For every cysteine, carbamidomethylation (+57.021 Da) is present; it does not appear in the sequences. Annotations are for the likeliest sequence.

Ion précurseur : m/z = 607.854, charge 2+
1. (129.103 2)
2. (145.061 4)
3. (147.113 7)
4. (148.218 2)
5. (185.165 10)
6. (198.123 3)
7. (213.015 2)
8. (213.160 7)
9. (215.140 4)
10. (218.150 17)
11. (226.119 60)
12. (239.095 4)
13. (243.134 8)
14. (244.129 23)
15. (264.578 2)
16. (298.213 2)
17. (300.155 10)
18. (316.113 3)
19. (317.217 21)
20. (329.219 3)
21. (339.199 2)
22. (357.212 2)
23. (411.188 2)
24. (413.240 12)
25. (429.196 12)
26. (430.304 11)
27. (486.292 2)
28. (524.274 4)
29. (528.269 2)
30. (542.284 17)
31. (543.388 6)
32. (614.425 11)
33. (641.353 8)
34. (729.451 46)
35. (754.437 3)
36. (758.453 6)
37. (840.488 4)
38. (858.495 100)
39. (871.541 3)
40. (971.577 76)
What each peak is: 147.11 (y1); 218.15 (y2); 317.22 (y3); 430.30 (y4); 543.39 (y5); 614.43 (y6); 729.45 (y7); 858.50 (y8); 971.58 (y9); 486.29 (y9²⁺); 145.06 (b2); 244.13 (b3); 357.21 (b4); 129.10 (y1-H2O); 840.49 (y8-H2O); 226.12 (b3-H2O); 339.20 (b4-H2O); 329.22 (a4); 185.17 (VL-CO internal); 213.16 (VL internal); 215.14 (LE-CO internal); 243.13 (LE internal); 298.21 (ALL internal); 300.16 (DAL internal); 316.11 (EDA internal); 413.24 (DALL internal); 429.20 (LEDA internal)
Putative IDs:
  GSVLEDALLVAK, confident, 99%
Formula: C54H95N13O18
Intensity explained: 89%
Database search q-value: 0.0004
Measured neutral mass: 1213.693 Da
Order not shown by the fragments: G1-S2

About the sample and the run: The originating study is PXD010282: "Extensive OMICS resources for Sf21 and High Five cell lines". The study's record names Spodoptera frugiperda and Trichoplusia ni. Sample conditions: strain: High Five; material: cells; extract: tryptic peptides, high pH reversed-phase prefractionated; method: MaxQuant Andromeda peak list, HCD FTMS. Protease used: trypsin. The software merged each recognised isotope cluster into one peak at charge 1.